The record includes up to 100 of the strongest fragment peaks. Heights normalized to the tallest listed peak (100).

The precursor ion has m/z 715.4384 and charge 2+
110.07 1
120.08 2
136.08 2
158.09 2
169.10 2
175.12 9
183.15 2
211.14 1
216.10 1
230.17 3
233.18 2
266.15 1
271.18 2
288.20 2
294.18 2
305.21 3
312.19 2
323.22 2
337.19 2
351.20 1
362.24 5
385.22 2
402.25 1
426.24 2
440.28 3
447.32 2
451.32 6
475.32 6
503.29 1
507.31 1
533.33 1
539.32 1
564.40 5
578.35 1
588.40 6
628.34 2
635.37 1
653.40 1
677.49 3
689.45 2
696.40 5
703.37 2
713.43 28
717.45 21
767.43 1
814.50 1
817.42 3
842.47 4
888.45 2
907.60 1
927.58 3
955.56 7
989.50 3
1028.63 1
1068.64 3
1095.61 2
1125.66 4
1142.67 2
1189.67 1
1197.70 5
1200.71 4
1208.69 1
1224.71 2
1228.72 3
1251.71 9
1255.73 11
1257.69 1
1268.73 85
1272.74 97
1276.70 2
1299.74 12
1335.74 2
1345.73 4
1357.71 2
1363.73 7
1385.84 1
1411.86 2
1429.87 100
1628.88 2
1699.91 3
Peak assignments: {"175.12": "y1", "288.20": "y2", "402.25": "y3", "503.29": "y4", "713.43": "y6", "842.47": "y7", "955.56": "y8", "1068.64": "y9", "362.24": "b1", "475.32": "b2", "588.40": "b3", "717.45": "b4", "814.50": "b5", "927.58": "b6", "1028.63": "b7", "1142.67": "b8", "158.09": "y1-NH3", "271.18": "y2-NH3", "385.22": "y3-NH3", "696.40": "y6-NH3", "447.32": "a2", "689.45": "a4", "1429.87": "precursor", "294.18": "internal-PLT-H2O", "312.19": "internal-PLT", "426.24": "internal-PLTN", "539.32": "internal-PLTNL", "305.21": "intact tag"}
Best candidate: (tmtpro)-GILEPLTNLR
Confidence in the match: 0.99
Modifications: a TMTpro tag on the N-terminus | Monoisotopic mass: 1428.8625 Da | Error: -0.2 ppm | Matched intensity: 41% | Protein match: Protein TANC1 (Tanc1, Q6F6B3) | Protein positions: 558-567 | Species: Rattus norvegicus | Neutral mass: 1428.862 Da

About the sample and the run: organism=Rattus norvegicus. Conditions of this sample: material: hippocampus; time: aged (70 weeks old at start); tmt mix: ethanol gavage and water gavage rats; fraction: 13. Enzymatic digestion was performed using trypsin. Spectrometer: Q Exactive HF.